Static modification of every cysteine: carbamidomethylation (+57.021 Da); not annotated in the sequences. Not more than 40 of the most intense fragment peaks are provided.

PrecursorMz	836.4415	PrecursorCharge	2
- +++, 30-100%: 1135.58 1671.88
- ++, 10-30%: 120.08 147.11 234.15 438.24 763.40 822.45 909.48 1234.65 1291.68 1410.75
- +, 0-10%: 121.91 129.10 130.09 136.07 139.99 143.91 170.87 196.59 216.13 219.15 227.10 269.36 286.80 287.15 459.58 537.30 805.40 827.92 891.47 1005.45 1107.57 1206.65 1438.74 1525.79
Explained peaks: 147.11 is y1 +K, 234.15 is y2 +S, 438.24 is y4 +GF, 537.30 is y5 +V, 763.40 is y7 +PE, 822.45 is b6, 909.48 is b7 +S, 1135.58 is b9 +PE, 1234.65 is b10 +V, 1291.68 is b11 +G, 1438.74 is b12 +F, 129.10 is y1-H2O, 130.09 is y1-NH3, 216.13 is y2-H2O, 287.15 is b2-NH3, 891.47 is b7-H2O, 1206.65 is a10, 1410.75 is a12, 1671.88 is prec, 227.10 is int. PE, 120.08 is immonium F, 136.07 is immonium Y
Peptide call: FREYLLSPEVGFSK, probability 99%
Precursor mass error: +1.0 ppm
Intensity explained: 88%
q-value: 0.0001
Protein: RNA methyltransferase (LOC113501483, A0A7E5WCT1)
Residues: 623-636
Observed mass: 1670.868 Da
Residues the ladder does not order: F1-L6, P8-E9

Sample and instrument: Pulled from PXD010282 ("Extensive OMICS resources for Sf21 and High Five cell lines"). Species listed for the study: Spodoptera frugiperda and Trichoplusia ni. The sample: strain: High Five; material: cells; extract: tryptic peptides, high pH reversed-phase prefractionated; method: MaxQuant Andromeda peak list, HCD FTMS. Peptides were generated by digestion with trypsin. These are deconvoluted peaks, so an ion of higher charge, the precursor included, can appear at its 1+ m/z.